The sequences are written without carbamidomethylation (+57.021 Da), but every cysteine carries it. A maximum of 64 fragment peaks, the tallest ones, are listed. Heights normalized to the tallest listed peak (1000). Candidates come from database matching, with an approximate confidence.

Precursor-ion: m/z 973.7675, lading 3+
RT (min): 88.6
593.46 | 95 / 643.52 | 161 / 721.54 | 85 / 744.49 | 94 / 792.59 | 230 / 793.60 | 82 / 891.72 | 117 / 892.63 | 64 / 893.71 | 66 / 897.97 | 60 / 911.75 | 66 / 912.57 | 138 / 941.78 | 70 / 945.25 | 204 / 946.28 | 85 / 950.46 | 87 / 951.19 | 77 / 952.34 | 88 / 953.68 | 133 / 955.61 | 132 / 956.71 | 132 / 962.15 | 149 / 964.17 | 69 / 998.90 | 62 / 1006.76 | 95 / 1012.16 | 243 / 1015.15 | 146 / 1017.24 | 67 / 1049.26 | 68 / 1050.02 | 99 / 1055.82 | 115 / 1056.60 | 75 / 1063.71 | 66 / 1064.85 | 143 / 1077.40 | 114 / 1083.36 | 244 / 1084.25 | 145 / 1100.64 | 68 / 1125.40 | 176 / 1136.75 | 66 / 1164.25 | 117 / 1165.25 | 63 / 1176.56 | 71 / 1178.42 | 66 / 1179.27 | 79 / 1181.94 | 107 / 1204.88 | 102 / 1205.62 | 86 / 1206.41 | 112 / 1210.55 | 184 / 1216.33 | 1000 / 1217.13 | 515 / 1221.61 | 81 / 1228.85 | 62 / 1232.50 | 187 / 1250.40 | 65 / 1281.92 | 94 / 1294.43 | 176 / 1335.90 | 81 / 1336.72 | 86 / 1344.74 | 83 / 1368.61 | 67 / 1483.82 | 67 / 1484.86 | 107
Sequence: GEAYNLFEHN[+0.9840]CNTFSNEVAQFLTGR
Estimated probability: 0.65
Alternative assignments: GEAYNLFEHNCN[+0.9840]TFSNEVAQFLTGR (0.15); GEAYN[+0.9840]LFEHNCNTFSNEVAQFLTGR (0.10)
The site of the modification is ambiguous.
From protein: Desumoylating isopeptidase 1 (Desi1, Q9CQT7); Organism: Mus musculus
Peak assignments (top candidate): y7 or y14 2+ at 792.59 | b22 2+ at 1294.43 | b17 2+ at 1015.15 | b18 2+ at 1064.85 | y8 at 891.72 | b20 2+ at 1164.25 | y5 at 593.46 | b16 2+ at 950.46 | b11 at 1336.72 | y6 at 721.54 | b23 2+ at 1344.74 | y11 at 1221.61 | b10 at 1176.56 | y12 at 1368.61 | b15 2+ at 893.71 | y19 2+ at 1136.75 | y21 2+ at 1250.40 | y8 iso1 at 892.63

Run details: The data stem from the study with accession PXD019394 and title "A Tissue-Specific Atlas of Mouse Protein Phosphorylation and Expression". Sample: Mus musculus. The sample: run type: fraction series; material: brain; extract: whole proteome, in-gel tryptic digest; fraction: 11. The protease here was trypsin. MS/MS on LTQ Orbitrap, fragmentation by CID. Fragments were measured at unit resolution, so match them within 0.5 m/z.